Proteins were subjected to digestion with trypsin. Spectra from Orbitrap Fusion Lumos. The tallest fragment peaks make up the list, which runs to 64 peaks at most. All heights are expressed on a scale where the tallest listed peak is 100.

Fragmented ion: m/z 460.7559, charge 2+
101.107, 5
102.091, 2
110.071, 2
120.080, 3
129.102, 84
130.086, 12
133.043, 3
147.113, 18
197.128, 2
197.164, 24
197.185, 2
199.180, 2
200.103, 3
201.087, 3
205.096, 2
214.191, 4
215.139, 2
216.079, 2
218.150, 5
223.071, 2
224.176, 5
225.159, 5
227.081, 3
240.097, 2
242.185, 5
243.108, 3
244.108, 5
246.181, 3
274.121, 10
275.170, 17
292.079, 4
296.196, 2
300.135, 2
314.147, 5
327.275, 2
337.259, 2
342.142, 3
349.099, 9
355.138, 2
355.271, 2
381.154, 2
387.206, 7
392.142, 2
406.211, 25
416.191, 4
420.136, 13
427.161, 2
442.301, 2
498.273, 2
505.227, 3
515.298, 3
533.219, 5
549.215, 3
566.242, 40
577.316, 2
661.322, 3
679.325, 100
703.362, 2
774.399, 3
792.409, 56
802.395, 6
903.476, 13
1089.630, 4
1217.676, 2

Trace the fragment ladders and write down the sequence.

With m/z 460.7559 and charge 2+, the precursor has a neutral mass of 919.497 Da.

Starting from water plus a proton (19.018), the y series reads from the C-terminus:
y1 147.113: +128.095 = K
y2 218.150: +71.037 = A
y3 275.170: +57.020 = G
y4 406.211: +131.041 = M
y5 566.242: +160.031 = C(+57.02)
y6 679.325: +113.083 = L/I
y7 792.409: +113.084 = L/I
Between the last y ion and the whole peptide (MH+): 128.10 = K

b series from the N-terminal end, starting value H+ (1.007):
b2 242.185: +241.178 = possibly K + L/I (order not shown)
b3 355.271: +113.086 = L/I
b4 515.298: +160.027 = C(+57.02)
b6 703.362: +188.064 = possibly G + M, or S + T (order not shown)
b7 774.399: +71.037 = A
Delta (MH+ - H2O - last b): 128.09 = K

The matching peptide is KIIC(cam)MGAK; 919.498 Da is its calculated mass. Telling L from I takes more than these masses.

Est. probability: 0.99
Peak identities:
ion	m/z
a1+	101.107
y1-H2O+	129.102
y1-NH3+	130.086
imm. C(cam)	133.043
y1+	147.113
a2+	214.191
y2+	218.150
b2-H2O+	224.176
b2-NH3+	225.159
b2+	242.185
int. IC(cam)	274.121
y3+	275.170
int. C(cam)M	292.079
a3+	327.275
b3-H2O+	337.259
int. C(cam)MG	349.099
b3+	355.271
int. IIC(cam)	387.206
y4+	406.211
int. C(cam)MGA	420.136
b4-NH3+	498.273
b4+	515.298
y5-NH3+	549.215
y5+	566.242
y6+	679.325
b6+	703.362
b7+	774.399
y7+	792.409